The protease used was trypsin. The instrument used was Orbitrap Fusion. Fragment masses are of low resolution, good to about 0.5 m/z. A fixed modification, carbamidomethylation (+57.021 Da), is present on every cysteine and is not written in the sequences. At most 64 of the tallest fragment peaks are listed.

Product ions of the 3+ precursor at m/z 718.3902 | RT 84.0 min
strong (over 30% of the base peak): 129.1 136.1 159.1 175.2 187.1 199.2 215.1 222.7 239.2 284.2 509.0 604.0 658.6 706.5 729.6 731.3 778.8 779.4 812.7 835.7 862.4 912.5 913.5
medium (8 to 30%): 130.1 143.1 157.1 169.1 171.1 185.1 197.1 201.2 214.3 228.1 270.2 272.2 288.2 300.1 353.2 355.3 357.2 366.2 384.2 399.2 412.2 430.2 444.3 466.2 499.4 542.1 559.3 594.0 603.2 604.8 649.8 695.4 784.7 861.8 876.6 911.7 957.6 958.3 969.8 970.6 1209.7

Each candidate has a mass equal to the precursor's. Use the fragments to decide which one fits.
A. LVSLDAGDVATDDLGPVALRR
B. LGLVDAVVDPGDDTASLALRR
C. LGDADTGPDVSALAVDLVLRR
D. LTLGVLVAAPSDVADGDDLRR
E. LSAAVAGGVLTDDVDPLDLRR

Chosen: D (LTLGVLVAAPSDVADGDDLRR). Matches (b and y ions) = 5 for A, 6 for B, 6 for C, 14 for D and 6 for E.

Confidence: 0.99
Explained peaks: 157.1 = y1-H2O, 175.2 = y1, 187.1 = a2, 197.1 = b2-H2O, 215.1 = b2, 222.7 = y3^2, 300.1 = a3, 366.2 = y6^2, 444.3 = y3, 466.2 = b5-H2O, 509.0 = y9^2, 559.3 = y4, 658.6 = y12^2, 729.6 = y14^2, 731.3 = y6, 778.8 = y15^2, 835.7 = y16^2, 913.5 = y18^2, 969.8 = y19^2